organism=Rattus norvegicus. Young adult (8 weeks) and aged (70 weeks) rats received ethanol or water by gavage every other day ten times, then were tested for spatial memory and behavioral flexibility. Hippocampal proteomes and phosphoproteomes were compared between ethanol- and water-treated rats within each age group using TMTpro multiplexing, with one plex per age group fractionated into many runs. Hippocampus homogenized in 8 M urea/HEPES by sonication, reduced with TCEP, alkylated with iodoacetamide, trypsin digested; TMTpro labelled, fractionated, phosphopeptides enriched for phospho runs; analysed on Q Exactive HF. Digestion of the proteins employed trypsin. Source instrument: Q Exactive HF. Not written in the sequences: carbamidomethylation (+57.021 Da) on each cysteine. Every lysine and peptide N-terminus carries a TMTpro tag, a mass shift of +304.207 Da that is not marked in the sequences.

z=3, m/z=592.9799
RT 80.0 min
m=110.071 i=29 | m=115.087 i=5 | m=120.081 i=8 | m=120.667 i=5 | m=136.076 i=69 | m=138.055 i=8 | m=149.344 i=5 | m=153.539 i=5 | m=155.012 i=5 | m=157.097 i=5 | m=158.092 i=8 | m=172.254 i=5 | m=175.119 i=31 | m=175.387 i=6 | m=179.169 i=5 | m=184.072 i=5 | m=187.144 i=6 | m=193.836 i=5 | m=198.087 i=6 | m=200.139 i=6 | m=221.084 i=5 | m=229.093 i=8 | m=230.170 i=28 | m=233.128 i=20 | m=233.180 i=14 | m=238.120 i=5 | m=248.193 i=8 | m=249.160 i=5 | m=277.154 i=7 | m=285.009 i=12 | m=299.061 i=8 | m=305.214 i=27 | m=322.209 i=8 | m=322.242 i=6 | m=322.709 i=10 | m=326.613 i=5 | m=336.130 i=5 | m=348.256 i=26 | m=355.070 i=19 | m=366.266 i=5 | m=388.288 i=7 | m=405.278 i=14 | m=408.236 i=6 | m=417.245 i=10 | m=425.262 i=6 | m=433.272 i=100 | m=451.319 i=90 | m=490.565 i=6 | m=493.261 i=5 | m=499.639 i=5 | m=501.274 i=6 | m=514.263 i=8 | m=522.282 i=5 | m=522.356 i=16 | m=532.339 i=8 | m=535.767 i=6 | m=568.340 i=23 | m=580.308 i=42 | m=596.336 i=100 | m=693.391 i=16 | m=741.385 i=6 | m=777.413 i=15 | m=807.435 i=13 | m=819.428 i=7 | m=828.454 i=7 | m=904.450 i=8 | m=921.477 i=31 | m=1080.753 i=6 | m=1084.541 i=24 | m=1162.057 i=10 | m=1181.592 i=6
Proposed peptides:
  QYPYNNLYLER | 99%
PTMs: only the fixed ones
Molecular formula: C76[13C]7H122N18[15N]2O23
Theoretical neutral mass: 1775.9167 Da
Precursor mass error: +0.6 ppm
Backbone bonds with an ion: 9 of 10
Marked peaks: 596.336 -> b2, 433.272 -> b1, 136.076 -> immonium Y, 580.308 -> y4, 921.477 -> y7, 175.119 -> y1, 305.214 -> tag ion, 1084.541 -> b6, 568.340 -> a2, 693.391 -> b3, 405.278 -> a1, 807.435 -> y6, 417.245 -> y3, 904.450 -> y7-NH3, 158.092 -> y1-NH3, 229.093 -> internal-NN, 277.154 -> internal-LY, 1181.592 -> y9, 249.160 -> internal-LY-CO